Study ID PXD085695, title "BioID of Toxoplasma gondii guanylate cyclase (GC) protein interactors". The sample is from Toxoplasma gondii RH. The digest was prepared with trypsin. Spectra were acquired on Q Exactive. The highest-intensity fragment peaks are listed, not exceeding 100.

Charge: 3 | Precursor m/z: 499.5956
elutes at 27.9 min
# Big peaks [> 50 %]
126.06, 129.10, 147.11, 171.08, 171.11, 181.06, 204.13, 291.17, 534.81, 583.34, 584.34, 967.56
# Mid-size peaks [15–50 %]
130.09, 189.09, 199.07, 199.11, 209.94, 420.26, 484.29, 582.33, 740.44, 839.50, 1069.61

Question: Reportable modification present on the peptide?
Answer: No, none.

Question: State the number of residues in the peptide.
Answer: 14 residues.

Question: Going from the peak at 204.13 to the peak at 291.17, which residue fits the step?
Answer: Here the gap is 87.04, a match for serine (S) with its residue mass of 87.03.

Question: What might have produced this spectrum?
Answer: ESDPTQVRPPVSGK
Reliability: 0.99

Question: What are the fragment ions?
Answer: 129.10 [y1-H2O] | 130.09 [y1-NH3] | 147.11 [y1] | 171.11 [int(PT-CO)] | 189.09 [a2] | 199.07 [b2-H2O] | 199.11 [int(PT)] | 204.13 [y2] | 291.17 [y3] | 420.26 [y8 2+] | 484.29 [y9 2+] | 534.81 [y10 2+] | 582.33 [int(PTQVR)] | 583.34 [y11 2+] | 584.34 [y6] | 740.44 [y7] | 967.56 [y9]

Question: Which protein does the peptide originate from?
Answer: Acetyl-coA carboxylase (BN1205_071180, V4YZX5), residues 831 to 844.

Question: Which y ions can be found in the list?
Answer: y1, y2, y3, y6, y7, y8, y9, y10 and y11.

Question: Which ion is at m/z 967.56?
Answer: m/z 967.56 = y9; the last 9 residues (QVRPPVSGK), charge 1+.

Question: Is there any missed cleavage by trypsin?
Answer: There are none.